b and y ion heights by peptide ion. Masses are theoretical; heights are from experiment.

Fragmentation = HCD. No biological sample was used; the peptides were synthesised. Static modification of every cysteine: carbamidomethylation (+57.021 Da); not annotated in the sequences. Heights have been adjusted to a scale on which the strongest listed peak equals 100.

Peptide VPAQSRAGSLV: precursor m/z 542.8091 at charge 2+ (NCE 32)
[118.0863,6] (y1+)
[197.1284,11] (b2+)
[231.1703,4] (y2+)
[268.1656,3] (b3+)
[396.2242,1] (b4+)
[409.2299,1] (y8++)
[427.7276,3] (b9++)
[484.2696,7] (b10++)
[493.2749,100] (y10++)
[602.3621,3] (y6+)
[689.3940,20] (y7+)
[817.4526,36] (y8+)
[854.4479,6] (b9+)
[888.4897,69] (y9+)
[967.5320,3] (b10+)
[985.5425,28] (y10+)

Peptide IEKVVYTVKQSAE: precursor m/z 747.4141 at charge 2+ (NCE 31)
[148.0604,19] (y1+)
[219.0975,6] (y2+)
[243.1339,33] (b2+)
[306.1296,5] (y3+)
[371.2289,39] (b3+)
[434.1881,15] (y4+)
[470.2973,100] (b4+)
[562.2831,61] (y5+)
[569.3657,43] (b5+)
[594.8530,7] (b10++)
[626.3508,69] (y11++)
[661.3515,21] (y6+)
[690.8721,22] (y12++)
[732.4291,15] (b6+)
[762.3992,42] (y7+)
[833.4767,14] (b7+)
[925.4625,83] (y8+)
[932.5452,14] (b8+)
[1024.5310,72] (y9+)
[1123.5994,26] (y10+)
[1251.6943,12] (y11+)

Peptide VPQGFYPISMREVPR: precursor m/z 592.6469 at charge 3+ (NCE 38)
[175.1190,13] (y1+)
[197.1284,6] (b2+)
[272.1717,8] (y2+)
[325.1870,2] (b3+)
[371.2401,9] (y3+)
[437.7318,4] (y7++)
[494.2738,3] (y8++)
[500.2827,3] (y4+)
[542.8002,43] (y9++)
[624.3319,22] (y10++)
[697.8661,13] (y11++)
[726.3768,100] (y12++)
[787.4243,1] (y6+)
[790.4061,52] (y13++)
[838.9325,8] (y14++)
[874.4564,2] (y7+)
[1084.5931,6] (y9+)

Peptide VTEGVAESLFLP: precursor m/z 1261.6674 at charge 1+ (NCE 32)
[201.1234,39] (b2+)
[387.1874,100] (b4+)
[486.2558,57] (b5+)
[557.2930,52] (b6+)
[686.3356,36] (b7+)
[773.3676,26] (b8+)
[1033.5200,27] (b10+)

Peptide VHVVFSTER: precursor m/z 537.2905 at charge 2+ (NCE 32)
[175.1190,9] (y1+)
[237.1346,100] (b2+)
[336.2030,36] (b3+)
[405.2092,1] (y3+)
[435.2714,4] (b4+)
[487.7563,37] (y8++)
[492.2412,7] (y4+)
[639.3097,26] (y5+)
[738.3781,71] (y6+)
[837.4465,97] (y7+)
[974.5054,2] (y8+)

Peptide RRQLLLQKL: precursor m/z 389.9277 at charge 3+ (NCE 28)
[132.1019,24] (y1+)
[157.1084,2] (b2++)
[221.1377,2] (b3++)
[260.1969,11] (y2+)
[277.6797,5] (b4++)
[334.2217,32] (b5++)
[390.7638,76] (b6++)
[454.7931,100] (b7++)
[501.3395,3] (y4+)
[518.8405,88] (b8++)
[614.4236,2] (y5+)
[667.4362,4] (b5+)
[780.5203,5] (b6+)

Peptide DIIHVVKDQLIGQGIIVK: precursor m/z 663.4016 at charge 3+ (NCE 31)
[147.1128,36] (y1+)
[229.1183,36] (b2+)
[240.1343,2] (b4++)
[246.1812,22] (y2+)
[339.2027,2] (b6++)
[342.2024,5] (b3+)
[359.2653,16] (y3+)
[403.2502,1] (b7++)
[414.2711,2] (y8++)
[460.7636,6] (b8++)
[479.2613,32] (b4+)
[524.7929,9] (b9++)
[529.3708,14] (y5+)
[578.3297,35] (b5+)
[581.3350,16] (b10++)
[637.8770,8] (b11++)
[656.4034,11] (y12++)
[657.4294,7] (y6+)
[666.3877,3] (b12++)
[677.3981,36] (b6+)
[705.9376,13] (y13++)
[714.4509,100] (y7+)
[730.4170,3] (b13++)
[755.4718,19] (y14++)
[758.9277,24] (b14++)
[805.4930,5] (b7+)
[815.4698,12] (b15++)
[824.0012,33] (y15++)
[827.5349,55] (y8+)
[872.0118,4] (b16++)
[880.5433,10] (y16++)
[920.5200,5] (b8+)
[921.5460,3] (b17++)
[940.6190,12] (y9+)
[1048.5786,6] (b9+)
[1068.6776,4] (y10+)
[1161.6626,5] (b10+)
[1183.7045,6] (y11+)
[1274.7467,4] (b11+)
[1311.7994,3] (y12+)
[1410.8679,5] (y13+)

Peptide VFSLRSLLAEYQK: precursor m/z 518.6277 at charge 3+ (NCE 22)
[247.1441,12] (b2+)
[319.6609,1] (y5++)
[376.2029,2] (y6++)
[402.2423,2] (b7++)
[438.2347,1] (y3+)
[458.7844,2] (b8++)
[567.2773,2] (y4+)
[610.8535,3] (y10++)
[638.3144,8] (y5+)
[654.3695,100] (y11++)
[727.9037,31] (y12++)
[751.3985,4] (y6+)
[803.4774,2] (b7+)

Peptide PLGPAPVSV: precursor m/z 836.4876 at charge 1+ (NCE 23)
[211.1441,2] (b2+)
[268.1656,4] (b3+)
[365.2183,6] (b4+)
[401.2395,47] (y4+)
[436.2554,100] (b5+)
[472.2766,3] (y5+)
[533.3082,7] (b6+)
[569.3293,32] (y6+)
[626.3508,92] (y7+)
[632.3766,92] (b7+)
[719.4086,34] (b8+)
[739.4349,10] (y8+)

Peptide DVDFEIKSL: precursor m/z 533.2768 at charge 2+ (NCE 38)
[132.1019,18] (y1+)
[215.1026,82] (b2+)
[219.1339,24] (y2+)
[330.1296,47] (b3+)
[347.2289,100] (y3+)
[460.3130,24] (y4+)
[589.3555,12] (y5+)
[851.4509,6] (y7+)